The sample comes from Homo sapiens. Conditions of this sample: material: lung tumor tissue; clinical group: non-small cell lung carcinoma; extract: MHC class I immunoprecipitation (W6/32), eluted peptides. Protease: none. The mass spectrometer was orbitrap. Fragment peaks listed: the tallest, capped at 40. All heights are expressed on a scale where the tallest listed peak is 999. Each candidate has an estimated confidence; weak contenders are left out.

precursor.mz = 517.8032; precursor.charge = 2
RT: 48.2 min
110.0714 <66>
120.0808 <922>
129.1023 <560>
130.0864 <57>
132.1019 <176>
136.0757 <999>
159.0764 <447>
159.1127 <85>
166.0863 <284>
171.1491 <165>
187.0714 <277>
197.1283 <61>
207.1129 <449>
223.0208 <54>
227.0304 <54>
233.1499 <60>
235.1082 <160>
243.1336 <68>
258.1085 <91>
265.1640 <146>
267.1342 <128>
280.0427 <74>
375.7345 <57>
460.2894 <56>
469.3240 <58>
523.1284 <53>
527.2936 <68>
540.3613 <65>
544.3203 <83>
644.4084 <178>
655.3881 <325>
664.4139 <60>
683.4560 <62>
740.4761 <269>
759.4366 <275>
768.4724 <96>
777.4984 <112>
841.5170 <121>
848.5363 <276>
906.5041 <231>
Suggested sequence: DAALRKITF
Confidence: very high
PTMs: none | Calculated mass: 1033.5920 Da | Precursor mass error: -0.2 ppm | Matched intensity: 45% | Protein match: U3 small nucleolar RNA-associated protein 4 homolog (UTP4, Q969X6) | Location: 324-332 | Protein's organism: Homo sapiens
Ions assigned:
166.0863	y1
267.1342	y2
664.4139	y5
777.4984	y6
848.5363	y7
460.2894	y8^2+
187.0714	b2
258.1085	b3
527.2936	b5
655.3881	b6
768.4724	b7
375.7345	b7-H2O^2+
159.0764	a2
740.4761	a7
469.3240	internal-ALRK
120.0808	imm. F